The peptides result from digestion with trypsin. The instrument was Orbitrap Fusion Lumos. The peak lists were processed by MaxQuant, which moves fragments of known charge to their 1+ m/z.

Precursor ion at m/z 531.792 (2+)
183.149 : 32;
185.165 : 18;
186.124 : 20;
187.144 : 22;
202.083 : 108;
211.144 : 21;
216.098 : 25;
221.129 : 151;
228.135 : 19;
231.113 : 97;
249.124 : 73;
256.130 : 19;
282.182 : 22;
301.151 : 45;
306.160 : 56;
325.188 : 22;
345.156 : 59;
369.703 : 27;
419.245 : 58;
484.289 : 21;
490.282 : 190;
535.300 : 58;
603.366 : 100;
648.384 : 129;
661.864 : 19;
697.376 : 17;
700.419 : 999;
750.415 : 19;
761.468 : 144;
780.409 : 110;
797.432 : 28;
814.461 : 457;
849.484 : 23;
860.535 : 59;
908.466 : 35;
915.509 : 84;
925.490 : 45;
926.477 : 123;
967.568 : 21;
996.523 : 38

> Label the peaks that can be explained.
700.419 [y6]; 814.461 [y7]; 490.282 [y4]; 221.129 [a2]; 603.366 [y5]; 231.113 [b2-H2O]; 915.509 [y8]; 249.124 [b2]; 345.156 [b3-H2O]; 419.245 [y3]; 306.160 [y2]; 183.149 [int PI-CO]; 797.432 [y7-NH3]; 216.098 [int TN]; 325.188 [int NPI]; 282.182 [int PIA]; 211.144 [int PI]

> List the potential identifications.
FTNPIAIMR - high

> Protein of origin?
PX domain-containing protein LEC1 (LEC1, Q06839), residues 634 to 642.